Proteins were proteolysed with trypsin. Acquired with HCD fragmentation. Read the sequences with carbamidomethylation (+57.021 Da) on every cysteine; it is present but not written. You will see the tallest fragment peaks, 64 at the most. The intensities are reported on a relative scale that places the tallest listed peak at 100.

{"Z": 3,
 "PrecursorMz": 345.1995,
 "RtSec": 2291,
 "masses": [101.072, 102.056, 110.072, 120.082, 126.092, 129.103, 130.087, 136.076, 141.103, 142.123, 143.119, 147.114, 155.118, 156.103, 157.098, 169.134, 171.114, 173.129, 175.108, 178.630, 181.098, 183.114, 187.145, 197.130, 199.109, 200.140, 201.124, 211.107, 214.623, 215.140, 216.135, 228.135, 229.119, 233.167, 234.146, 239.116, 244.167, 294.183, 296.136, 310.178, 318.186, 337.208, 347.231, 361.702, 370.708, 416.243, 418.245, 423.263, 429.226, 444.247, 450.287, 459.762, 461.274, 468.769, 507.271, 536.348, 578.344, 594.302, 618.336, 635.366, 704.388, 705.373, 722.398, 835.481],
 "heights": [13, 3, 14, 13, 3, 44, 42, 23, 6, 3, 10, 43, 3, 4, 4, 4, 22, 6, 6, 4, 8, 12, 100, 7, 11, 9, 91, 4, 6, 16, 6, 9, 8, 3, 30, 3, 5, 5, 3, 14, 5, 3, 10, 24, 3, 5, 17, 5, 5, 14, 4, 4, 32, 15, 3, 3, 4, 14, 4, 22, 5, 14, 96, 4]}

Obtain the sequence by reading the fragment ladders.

Since the precursor at m/z 345.1995 has charge 3+, its neutral mass is 1032.577 Da.

Series: y; read from: C-terminus; start: water plus a proton (19.018):
y1 147.114: +128.096 = K
y2 294.183: +147.069 = F
y3 450.287: +156.104 = R
y4 578.344: +128.057 = Q
y5 635.366: +57.022 = G
y6 722.398: +87.032 = S
y7 835.481: +113.083 = L/I
MH+ exceeds the last y ion by 198.10, corresponding to a gap, perhaps P + T

Sequence with mass gaps: (198.10 Da)LSGQRFK. Read L as L or I.

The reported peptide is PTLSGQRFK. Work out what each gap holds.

The gap of 198.10 is PT, calculated 198.100.
Calculated mass 1032.572 Da; observed 1032.577 Da.

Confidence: very high
Assignments: imm(Q) = 101.072, imm(F) = 120.082, y1-H2O = 129.103, y1-NH3 = 130.087, y1 = 147.114, a2 = 171.114, LS-CO internal = 173.129, b2-H2O = 181.098, LS-H2O internal = 183.114, TL-CO internal = 187.145, TL-H2O internal = 197.130, b2 = 199.109, LS internal = 201.124, TL internal = 215.140, y2 = 294.183, y5(2+) = 318.186, y6(2+) = 361.702, b7(2+) = 370.708, y7(2+) = 418.245, b8(2+) = 444.247, y3 = 450.287, y8-H2O(2+) = 459.762, y8(2+) = 468.769, y4 = 578.344, y5-NH3 = 618.336, y5 = 635.366, y6-H2O = 704.388, y6-NH3 = 705.373, y6 = 722.398, y7 = 835.481